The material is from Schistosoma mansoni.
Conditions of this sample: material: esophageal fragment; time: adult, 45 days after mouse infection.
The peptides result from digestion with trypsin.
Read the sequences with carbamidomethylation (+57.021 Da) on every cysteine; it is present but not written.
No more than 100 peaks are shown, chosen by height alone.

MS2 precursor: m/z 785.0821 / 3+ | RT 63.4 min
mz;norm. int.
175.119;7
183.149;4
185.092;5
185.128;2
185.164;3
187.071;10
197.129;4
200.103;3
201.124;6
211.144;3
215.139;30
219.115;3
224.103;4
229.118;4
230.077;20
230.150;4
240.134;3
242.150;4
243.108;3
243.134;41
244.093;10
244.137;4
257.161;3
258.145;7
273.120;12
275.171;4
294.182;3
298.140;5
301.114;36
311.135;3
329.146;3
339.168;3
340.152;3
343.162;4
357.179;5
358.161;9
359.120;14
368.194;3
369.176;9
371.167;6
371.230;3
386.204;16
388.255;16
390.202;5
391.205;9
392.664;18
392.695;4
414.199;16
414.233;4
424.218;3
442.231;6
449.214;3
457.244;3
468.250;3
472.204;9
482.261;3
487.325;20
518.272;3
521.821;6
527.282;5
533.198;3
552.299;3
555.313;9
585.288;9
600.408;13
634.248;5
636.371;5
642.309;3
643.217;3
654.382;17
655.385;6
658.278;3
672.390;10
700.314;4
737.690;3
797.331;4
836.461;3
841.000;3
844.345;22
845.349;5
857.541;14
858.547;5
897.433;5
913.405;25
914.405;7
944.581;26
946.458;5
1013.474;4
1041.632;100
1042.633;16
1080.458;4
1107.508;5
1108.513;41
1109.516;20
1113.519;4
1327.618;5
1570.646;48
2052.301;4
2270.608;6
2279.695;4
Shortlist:
  GGDAILDDQIDAQPSGSIIVLQK: 99%
PTMs: none
Precursor mass error: +3.1 ppm
Cleavages seen: 12 of 22
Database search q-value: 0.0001
Measured neutral mass: 2352.224 Da
Order not fixed by the main ion series: G1-D3, D8-Q13, G16-I18, Q22-K23
Peak annotations: 230.08 -> b3, 244.09 -> GDA internal, 257.16 -> y2-H2O, 258.15 -> y2-NH3, 273.12 -> a4, 275.17 -> y2, 301.11 -> b4, 329.15 -> PSGS internal, 357.18 -> DQI internal, 359.12 -> DDQ internal, 371.23 -> y3-NH3, 386.20 -> a5, 388.26 -> y3, 414.20 -> b5, 442.23 -> PSGSI internal, 472.20 -> LDDQ internal, 487.33 -> y4, 527.28 -> b6, 555.31 -> PSGSII internal, 600.41 -> y5, 642.31 -> b7, 857.54 -> y8, 858.55 -> y8 iso1, 944.58 -> y9, 1041.63 -> y10, 1042.63 -> y10 iso1